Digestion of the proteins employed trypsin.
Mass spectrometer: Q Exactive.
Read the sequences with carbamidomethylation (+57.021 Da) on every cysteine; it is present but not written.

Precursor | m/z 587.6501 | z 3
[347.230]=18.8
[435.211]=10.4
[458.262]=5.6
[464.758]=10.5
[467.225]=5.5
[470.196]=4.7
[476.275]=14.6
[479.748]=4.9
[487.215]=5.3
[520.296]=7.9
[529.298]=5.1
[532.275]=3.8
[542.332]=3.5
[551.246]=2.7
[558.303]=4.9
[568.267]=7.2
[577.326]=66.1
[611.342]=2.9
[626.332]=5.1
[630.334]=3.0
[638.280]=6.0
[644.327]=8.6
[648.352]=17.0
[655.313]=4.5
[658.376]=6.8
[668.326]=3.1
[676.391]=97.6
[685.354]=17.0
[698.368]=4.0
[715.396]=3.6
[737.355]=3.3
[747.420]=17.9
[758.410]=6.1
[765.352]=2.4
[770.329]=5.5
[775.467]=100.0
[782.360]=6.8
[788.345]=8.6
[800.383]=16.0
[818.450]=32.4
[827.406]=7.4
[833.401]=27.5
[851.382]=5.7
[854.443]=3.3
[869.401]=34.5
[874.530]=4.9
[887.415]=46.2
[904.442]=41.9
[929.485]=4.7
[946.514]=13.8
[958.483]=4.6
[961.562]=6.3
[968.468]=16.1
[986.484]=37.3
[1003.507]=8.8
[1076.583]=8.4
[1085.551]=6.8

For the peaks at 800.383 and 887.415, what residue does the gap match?
Subtraction gives 87.032, which matches the residue mass of serine (S) (87.032).

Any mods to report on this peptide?
No, none.

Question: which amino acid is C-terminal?
Lysine, K.

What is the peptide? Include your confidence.
NEDKVVDSVVVTELSK
Confidence: very high, 99%
Other contenders: n/a

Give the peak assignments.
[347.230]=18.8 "y3"
[435.211]=10.4 "none"
[458.262]=5.6 "y4-H2O"
[464.758]=10.5 "none"
[467.225]=5.5 "none"
[470.196]=4.7 "none"
[476.275]=14.6 "y4"
[479.748]=4.9 "none"
[487.215]=5.3 "b4"
[520.296]=7.9 "none"
[529.298]=5.1 "none"
[532.275]=3.8 "none"
[542.332]=3.5 "none"
[551.246]=2.7 "none"
[558.303]=4.9 "none"
[568.267]=7.2 "none"
[577.326]=66.1 "y5"
[611.342]=2.9 "none"
[626.332]=5.1 "none"
[630.334]=3.0 "none"
[638.280]=6.0 "none"
[644.327]=8.6 "none"
[648.352]=17.0 "none"
[655.313]=4.5 "none"
[658.376]=6.8 "y6-H2O"
[668.326]=3.1 "b6-NH3"
[676.391]=97.6 "y6"
[685.354]=17.0 "b6"
[698.368]=4.0 "none"
[715.396]=3.6 "none"
[737.355]=3.3 "none"
[747.420]=17.9 "none"
[758.410]=6.1 "none"
[765.352]=2.4 "none"
[770.329]=5.5 "none"
[775.467]=100.0 "none"
[782.360]=6.8 "none"
[788.345]=8.6 "none"
[800.383]=16.0 "b7"
[818.450]=32.4 "none"
[827.406]=7.4 "none"
[833.401]=27.5 "none"
[851.382]=5.7 "none"
[854.443]=3.3 "none"
[869.401]=34.5 "b8-H2O"
[874.530]=4.9 "y8"
[887.415]=46.2 "b8"
[904.442]=41.9 "none"
[929.485]=4.7 "none"
[946.514]=13.8 "none"
[958.483]=4.6 "a9"
[961.562]=6.3 "y9"
[968.468]=16.1 "b9-H2O"
[986.484]=37.3 "b9"
[1003.507]=8.8 "none"
[1076.583]=8.4 "y10"
[1085.551]=6.8 "b10"